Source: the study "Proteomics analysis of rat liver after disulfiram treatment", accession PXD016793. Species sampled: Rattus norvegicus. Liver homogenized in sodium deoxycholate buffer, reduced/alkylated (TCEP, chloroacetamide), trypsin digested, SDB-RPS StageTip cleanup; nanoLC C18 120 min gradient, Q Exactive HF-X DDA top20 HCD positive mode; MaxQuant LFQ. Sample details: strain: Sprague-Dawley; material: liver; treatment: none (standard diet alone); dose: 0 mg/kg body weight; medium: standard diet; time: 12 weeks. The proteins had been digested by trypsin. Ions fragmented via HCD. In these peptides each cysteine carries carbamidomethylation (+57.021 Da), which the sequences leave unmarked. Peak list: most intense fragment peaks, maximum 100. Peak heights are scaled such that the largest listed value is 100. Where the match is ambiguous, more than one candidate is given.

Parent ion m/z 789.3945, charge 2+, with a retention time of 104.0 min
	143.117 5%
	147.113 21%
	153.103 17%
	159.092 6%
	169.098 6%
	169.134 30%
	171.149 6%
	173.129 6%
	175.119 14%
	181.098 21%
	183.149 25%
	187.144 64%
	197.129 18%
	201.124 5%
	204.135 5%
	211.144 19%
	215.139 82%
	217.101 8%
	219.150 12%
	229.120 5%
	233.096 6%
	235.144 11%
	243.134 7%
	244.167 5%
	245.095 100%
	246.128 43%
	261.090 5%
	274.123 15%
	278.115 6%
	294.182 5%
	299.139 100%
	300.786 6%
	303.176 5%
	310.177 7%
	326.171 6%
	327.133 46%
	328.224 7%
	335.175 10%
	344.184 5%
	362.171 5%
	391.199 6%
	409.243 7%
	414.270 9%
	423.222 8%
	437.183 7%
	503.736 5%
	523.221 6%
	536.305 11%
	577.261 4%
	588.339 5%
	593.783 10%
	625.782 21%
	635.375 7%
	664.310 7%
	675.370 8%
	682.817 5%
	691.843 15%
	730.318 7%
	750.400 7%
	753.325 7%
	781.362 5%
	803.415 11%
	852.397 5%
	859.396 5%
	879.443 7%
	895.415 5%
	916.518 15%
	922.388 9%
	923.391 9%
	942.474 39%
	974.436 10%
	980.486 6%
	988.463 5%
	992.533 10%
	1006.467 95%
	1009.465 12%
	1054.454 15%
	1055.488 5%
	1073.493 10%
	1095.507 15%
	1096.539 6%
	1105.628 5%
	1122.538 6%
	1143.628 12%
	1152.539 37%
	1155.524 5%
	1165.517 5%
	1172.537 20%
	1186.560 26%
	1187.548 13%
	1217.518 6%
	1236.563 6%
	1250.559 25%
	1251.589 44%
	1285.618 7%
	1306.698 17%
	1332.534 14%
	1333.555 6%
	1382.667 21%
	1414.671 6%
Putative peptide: TLLPM[+15.9949]PGVM[+15.9949]VGDMGK
Estimated probability: 65%
Other contenders: TLLPM[+15.9949]PGVMVGDM[+15.9949]GK, probability 30%
Species: Rattus norvegicus
Peak assignments for the first candidate:
147.113  y1+
187.144  a2+
197.129  b2-H2O+
204.135  y2+
215.139  b2+
328.224  b3+
335.175  y3+
503.736  y10++
577.261  y11++
593.783  y12-CH4SO++
625.782  y12++
753.325  y7+
852.397  y8+
942.474  y10-CH4SO+
988.463  y10-H2O+
1006.467  y10+
1186.560  y12-CH4SO+
1250.559  y12+
Probable co-eluting peptide: YYVGDTEDVLFEK, charge 2, m/z 789.37; its peaks: b2+ 327.133, y3+ 423.222, y4+ 536.305, y5+ 635.375, y6+ 750.400, y7+ 879.443, y10+ 1152.539, b10+ 1155.524, y12+ 1414.671